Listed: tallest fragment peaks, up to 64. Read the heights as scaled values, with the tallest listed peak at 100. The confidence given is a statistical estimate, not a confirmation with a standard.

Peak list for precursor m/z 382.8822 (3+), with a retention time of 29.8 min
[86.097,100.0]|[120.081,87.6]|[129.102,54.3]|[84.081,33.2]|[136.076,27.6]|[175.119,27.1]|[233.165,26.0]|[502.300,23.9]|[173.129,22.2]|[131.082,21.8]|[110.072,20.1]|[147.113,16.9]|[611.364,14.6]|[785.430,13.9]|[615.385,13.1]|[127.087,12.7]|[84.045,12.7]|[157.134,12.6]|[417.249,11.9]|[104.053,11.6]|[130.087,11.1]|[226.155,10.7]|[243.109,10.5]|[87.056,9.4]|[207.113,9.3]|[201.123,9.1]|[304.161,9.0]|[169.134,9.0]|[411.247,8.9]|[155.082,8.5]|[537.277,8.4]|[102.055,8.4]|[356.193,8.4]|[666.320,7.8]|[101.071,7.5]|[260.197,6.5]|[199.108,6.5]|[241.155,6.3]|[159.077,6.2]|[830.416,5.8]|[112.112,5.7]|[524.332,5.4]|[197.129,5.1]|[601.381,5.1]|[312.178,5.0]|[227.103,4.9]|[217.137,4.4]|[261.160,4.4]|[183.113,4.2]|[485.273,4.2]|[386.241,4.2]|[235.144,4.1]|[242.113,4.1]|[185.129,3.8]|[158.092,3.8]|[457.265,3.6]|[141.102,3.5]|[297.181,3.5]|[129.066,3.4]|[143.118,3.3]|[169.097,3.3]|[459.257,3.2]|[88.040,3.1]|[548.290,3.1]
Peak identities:
- imm K-NH3, 84.08
- imm L/I, 86.10
- imm D, 88.04
- imm M, 104.05
- y1-NH3, 158.09
- y1, 175.12
- a2, 217.14
- y4, 417.25
- y6, 601.38
Ranking:
  LMDSVALKGGR, probability 60%

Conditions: Species listed for the study: Homo sapiens and Mus musculus. Sample details: strain: hiPSC-derived induced neurons; material: induced neurons; time: 3 weeks; extract: postsynaptic density fraction. The sample was digested using trypsin. MS instrument: Q Exactive | fragmentation: HCD.